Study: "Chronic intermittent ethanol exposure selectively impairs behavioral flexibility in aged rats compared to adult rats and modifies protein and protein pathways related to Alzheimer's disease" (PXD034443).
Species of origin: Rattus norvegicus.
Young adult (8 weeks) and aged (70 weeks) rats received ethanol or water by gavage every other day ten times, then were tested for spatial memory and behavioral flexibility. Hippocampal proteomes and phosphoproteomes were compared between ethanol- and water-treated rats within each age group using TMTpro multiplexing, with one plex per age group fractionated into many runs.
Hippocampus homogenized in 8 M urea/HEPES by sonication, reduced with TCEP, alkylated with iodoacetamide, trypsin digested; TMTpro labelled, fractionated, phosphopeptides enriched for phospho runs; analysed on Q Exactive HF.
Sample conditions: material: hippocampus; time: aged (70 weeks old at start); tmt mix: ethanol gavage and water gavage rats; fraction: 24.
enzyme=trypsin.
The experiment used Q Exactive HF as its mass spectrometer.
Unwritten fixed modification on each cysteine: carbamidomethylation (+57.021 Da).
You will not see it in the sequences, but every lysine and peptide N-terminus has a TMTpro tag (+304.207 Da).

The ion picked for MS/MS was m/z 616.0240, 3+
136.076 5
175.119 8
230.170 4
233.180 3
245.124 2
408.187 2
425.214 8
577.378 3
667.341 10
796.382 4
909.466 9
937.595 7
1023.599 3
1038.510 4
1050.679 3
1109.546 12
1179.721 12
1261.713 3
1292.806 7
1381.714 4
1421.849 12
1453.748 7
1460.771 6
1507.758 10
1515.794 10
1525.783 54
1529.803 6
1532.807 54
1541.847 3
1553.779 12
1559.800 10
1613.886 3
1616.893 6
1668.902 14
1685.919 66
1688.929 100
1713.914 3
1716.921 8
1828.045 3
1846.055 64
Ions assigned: 175.119 y1+ +R, 425.214 y3+ +YS, 667.341 y5+ +LE, 796.382 y6+ +E, 909.466 y7+ +I, 1038.510 y8+ +E, 1109.546 y9+ +A, 937.595 b3+ +KAE, 1050.679 b4+ +I, 1179.721 b5+ +E, 1292.806 b6+ +L, 1421.849 b7+ +E, 245.124 y2-NH3+, 408.187 y3-NH3+, 1846.055 precursor+, 136.076 imm Y
Plausible peptides:
  KAEIELEYSR, probability 0.99
Modifications: only the fixed ones
Elemental formula: C70[13C]14H138N16[15N]4O25
Calculated monoisotopic mass: 1845.0493 Da
Mass error: +0.5 ppm
Share of listed intensity explained: 30%
Bond coverage: 8 of 9
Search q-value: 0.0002
Protein match: SLIT-ROBO Rho GTPase activating protein 3 (Srgap3, A0A8I6GHT9)
Residues: 56-65
Residues whose order the peaks leave open: Y8-S9